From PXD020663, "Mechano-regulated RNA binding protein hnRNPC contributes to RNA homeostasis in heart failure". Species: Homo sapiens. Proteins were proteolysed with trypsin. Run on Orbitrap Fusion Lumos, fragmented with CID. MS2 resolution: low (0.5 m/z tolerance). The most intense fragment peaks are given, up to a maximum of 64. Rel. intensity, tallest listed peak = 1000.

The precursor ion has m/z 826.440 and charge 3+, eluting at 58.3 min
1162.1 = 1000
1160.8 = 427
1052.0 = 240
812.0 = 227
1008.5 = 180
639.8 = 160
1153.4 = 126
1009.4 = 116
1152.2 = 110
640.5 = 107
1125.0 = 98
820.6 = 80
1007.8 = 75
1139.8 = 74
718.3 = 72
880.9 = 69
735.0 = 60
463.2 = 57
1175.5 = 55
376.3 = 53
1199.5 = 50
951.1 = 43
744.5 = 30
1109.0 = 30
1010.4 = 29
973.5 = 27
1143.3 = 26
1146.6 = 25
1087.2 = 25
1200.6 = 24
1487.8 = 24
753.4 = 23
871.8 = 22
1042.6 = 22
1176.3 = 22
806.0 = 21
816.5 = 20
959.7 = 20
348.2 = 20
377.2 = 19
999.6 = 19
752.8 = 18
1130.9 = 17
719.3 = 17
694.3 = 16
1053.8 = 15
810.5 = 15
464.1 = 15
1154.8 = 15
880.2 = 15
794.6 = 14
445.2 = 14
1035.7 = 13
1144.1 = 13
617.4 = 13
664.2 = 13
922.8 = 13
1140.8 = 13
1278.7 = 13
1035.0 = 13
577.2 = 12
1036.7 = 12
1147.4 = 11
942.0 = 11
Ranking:
- [TMTpro]-ASPGTPGTPELRPTFSPAFSR	99%
Modifications: a TMTpro tag on the N-terminus; Chemical formula: C105[13C]7H174N28[15N]2O33; Intensity explained: 32%; Bonds covered: 7 of 20; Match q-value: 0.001; From protein: LIM domain-binding protein 3 (LDB3, O75112); Protein positions: 128-148; Organism: Homo sapiens; Order not fixed by the main ion series: P3-T5, P6-T8, P9-E10, L11-R12, P13-S20
What each peak is: b1 = 376.3 | b1 isotope = 377.2 | y11^2+ = 639.8 | b5 = 718.3 | b5 isotope = 719.3 | b12^2+ = 735.0 | y13^2+ = 753.4 | precursor-H2O^3+ = 820.6 | y16^2+ = 880.9 | b8 = 973.5 | y19^2+ = 1008.5 | y9 = 1009.4 | y9 isotope = 1010.4 | y20^2+ = 1052.0 | b20^2+ = 1152.2 | b10 = 1199.5 | b10 isotope = 1200.6 | y13-NH3 = 1487.8